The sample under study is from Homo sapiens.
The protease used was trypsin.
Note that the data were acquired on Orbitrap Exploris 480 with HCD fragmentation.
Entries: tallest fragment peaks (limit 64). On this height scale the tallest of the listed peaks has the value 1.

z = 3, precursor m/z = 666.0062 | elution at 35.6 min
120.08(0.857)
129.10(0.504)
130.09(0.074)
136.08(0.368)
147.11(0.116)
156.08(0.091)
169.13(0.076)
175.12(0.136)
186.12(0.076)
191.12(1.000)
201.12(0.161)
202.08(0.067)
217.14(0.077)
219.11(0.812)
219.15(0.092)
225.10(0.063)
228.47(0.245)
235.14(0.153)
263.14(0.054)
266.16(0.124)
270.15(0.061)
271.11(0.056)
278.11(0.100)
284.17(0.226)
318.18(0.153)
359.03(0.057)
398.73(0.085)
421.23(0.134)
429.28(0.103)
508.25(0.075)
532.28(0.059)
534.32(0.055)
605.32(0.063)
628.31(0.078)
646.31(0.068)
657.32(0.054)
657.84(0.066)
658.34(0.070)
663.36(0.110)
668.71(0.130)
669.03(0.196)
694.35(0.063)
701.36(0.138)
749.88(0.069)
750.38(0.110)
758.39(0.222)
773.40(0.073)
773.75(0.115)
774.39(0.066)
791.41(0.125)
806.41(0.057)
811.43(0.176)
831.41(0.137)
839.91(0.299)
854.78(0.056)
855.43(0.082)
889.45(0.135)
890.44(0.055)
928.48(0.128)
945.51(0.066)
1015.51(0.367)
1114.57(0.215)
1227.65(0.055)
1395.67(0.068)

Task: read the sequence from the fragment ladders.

Since the precursor at m/z 666.0062 has charge 3+, its neutral mass is 1994.997 Da.

From a start of water plus a proton (19.018), the y ions read from the C-terminal end:
y1 147.11: +128.09 = K
y2 284.17: +137.06 = H
y3 421.23: +137.06 = H
y4 534.32: +113.09 = L/I
y5 663.36: +129.04 = E
y6 791.41: +128.05 = Q
y7 928.48: +137.07 = H
y8 1015.51: +87.03 = S
y9 1114.57: +99.06 = V
y10 1227.65: +113.08 = L/I
From the final y ion to the full peptide (MH+): 768.35 = a gap, left open

b ions read from the N-terminal end; the starting point is a proton (1.007):
b2 219.11: +218.10 = possibly A + F
b3 318.18: +99.07 = V

From b 318.18, y 1227.65 and the neutral mass: 451.18 = a gap, left open

That gives [218.10 Da]V[451.18 Da]LVSHQELHHK; these steps do not settle the rest. Leu and Ile weigh the same, so both are written L.

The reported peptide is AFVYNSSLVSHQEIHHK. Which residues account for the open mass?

AF weighs 218.106, for the gap of 218.10.
YNSS weighs 451.170, for the gap of 451.18.
Its calculated mass is 1994.996 Da, and the precursor gives 1994.997.

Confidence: confident
Annotated peaks: {"147.11": "y1", "284.17": "y2", "421.23": "y3", "534.32": "y4", "663.36": "y5", "791.41": "y6", "928.48": "y7", "1015.51": "y8", "508.25": "y8²⁺", "1114.57": "y9", "1227.65": "y10", "657.84": "y11²⁺", "701.36": "y12²⁺", "758.39": "y13²⁺", "839.91": "y14²⁺", "889.45": "y15²⁺", "219.11": "b2", "318.18": "b3", "129.10": "y1-H2O", "130.09": "y1-NH3", "266.16": "y2-H2O", "773.40": "y6-H2O", "774.39": "y6-NH3", "605.32": "y10-H2O²⁺", "749.88": "y13-NH3²⁺", "831.41": "y14-NH3²⁺", "191.12": "a2", "201.12": "int. SL", "202.08": "int. NS", "225.10": "int. SH", "235.14": "int. VY-CO", "263.14": "int. VY", "278.11": "int. YN", "120.08": "imm F", "136.08": "imm Y", "658.34": "y11²⁺ isotope", "750.38": "y13-NH3²⁺ isotope"}